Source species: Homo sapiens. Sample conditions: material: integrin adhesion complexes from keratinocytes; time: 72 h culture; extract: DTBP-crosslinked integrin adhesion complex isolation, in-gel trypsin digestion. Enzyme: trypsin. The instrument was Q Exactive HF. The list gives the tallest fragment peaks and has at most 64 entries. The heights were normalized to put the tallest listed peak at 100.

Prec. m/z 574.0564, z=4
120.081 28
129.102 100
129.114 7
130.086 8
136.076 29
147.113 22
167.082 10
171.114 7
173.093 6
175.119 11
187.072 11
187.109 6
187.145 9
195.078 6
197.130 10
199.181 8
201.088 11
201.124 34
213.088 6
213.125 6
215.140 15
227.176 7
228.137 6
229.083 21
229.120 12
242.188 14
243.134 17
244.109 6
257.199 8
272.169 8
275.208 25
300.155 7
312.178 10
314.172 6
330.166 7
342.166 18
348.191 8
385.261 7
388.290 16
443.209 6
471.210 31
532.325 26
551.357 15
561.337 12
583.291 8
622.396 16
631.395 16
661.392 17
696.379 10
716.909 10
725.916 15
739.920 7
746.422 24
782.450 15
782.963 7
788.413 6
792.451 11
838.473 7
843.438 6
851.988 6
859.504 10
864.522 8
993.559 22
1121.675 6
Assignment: [Acetyl]-ADLEMQIESLKEELAYLKK (probable)
PTMs: acetylation on the N-terminus; Molecular formula: C102H169N23O34S; Calculated monoisotopic mass: 2292.1923 Da; Cleavages seen: 14 of 18; Stretches of unproven order: A1-D2, M5-Q6, S9-L10, E13-L14
Ion assignments:
120.081 28 n/a
129.102 100 y1-H2O
129.114 7 n/a
130.086 8 y1-NH3
136.076 29 imm(Y)
147.113 22 y1
167.082 10 n/a
171.114 7 n/a
173.093 6 n/a
175.119 11 n/a
187.072 11 n/a
187.109 6 n/a
187.145 9 n/a
195.078 6 n/a
197.130 10 n/a
199.181 8 n/a
201.088 11 a2
201.124 34 n/a
213.088 6 n/a
213.125 6 n/a
215.140 15 n/a
227.176 7 n/a
228.137 6 n/a
229.083 21 b2
229.120 12 n/a
242.188 14 n/a
243.134 17 n/a
244.109 6 n/a
257.199 8 y2-H2O
272.169 8 n/a
275.208 25 y2
300.155 7 n/a
312.178 10 n/a
314.172 6 a3
330.166 7 internal IES
342.166 18 b3
348.191 8 internal LAY
385.261 7 n/a
388.290 16 y3
443.209 6 n/a
471.210 31 b4
532.325 26 n/a
551.357 15 y4
561.337 12 y9++
583.291 8 n/a
622.396 16 y5
631.395 16 n/a
661.392 17 y11++
696.379 10 n/a
716.909 10 y12-H2O++
725.916 15 y12++
739.920 7 n/a
746.422 24 n/a
782.450 15 y13++
782.963 7 n/a
788.413 6 n/a
792.451 11 n/a
838.473 7 n/a
843.438 6 n/a
851.988 6 n/a
859.504 10 n/a
864.522 8 y7
993.559 22 y8
1121.675 6 y9